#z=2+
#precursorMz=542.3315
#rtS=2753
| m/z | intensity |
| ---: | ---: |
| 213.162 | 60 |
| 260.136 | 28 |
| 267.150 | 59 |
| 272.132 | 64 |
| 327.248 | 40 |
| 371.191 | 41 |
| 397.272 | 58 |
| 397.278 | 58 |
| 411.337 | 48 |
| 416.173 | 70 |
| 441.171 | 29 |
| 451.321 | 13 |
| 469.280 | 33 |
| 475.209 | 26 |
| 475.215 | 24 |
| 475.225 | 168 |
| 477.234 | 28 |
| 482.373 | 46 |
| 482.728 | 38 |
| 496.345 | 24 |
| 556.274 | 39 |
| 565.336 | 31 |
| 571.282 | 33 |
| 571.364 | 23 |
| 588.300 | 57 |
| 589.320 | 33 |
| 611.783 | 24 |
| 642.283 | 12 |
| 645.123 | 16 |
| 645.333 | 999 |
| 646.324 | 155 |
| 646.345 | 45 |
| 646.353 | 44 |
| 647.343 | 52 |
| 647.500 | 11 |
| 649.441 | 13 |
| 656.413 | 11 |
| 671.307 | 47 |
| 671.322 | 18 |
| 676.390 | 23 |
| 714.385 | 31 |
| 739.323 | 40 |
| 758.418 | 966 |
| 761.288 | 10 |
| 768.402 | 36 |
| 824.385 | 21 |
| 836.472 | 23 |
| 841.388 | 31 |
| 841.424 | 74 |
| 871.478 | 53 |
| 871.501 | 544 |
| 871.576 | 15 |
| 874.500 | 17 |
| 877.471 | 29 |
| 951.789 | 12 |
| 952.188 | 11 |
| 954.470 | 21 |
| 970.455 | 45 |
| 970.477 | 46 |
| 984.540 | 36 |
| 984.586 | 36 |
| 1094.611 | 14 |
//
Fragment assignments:
475.23 y4
645.33 y6 +GI
758.42 y7 +L
871.50 y8 +I
984.59 y9 +L
213.16 b2 +VL
496.35 b5 +ILG
272.13 y2-NH3
571.28 y5-NH3
Match: VLILGIGENR
Assignment confidence: 0.99
PTMs: none
Calculated mass: 1082.6448 Da
Mass error: +3.4 ppm
Share of listed intensity explained: 61%
Backbone bonds with an ion: 6 of 9
Species: Candidatus Lokiarchaeum
Residues whose order the peaks leave open: G7-R10

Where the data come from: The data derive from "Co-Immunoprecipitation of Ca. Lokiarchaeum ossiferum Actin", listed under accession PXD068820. The sample was prepared from Candidatus Lokiarchaeum ossiferum. The sample: material: formaldehyde-crosslinked cell lysate; treatment: anti-Lokiactin antibody pull-down; extract: immunoprecipitation, on-bead digest. The proteins were cleaved with trypsin. Instrument = timsTOF HT.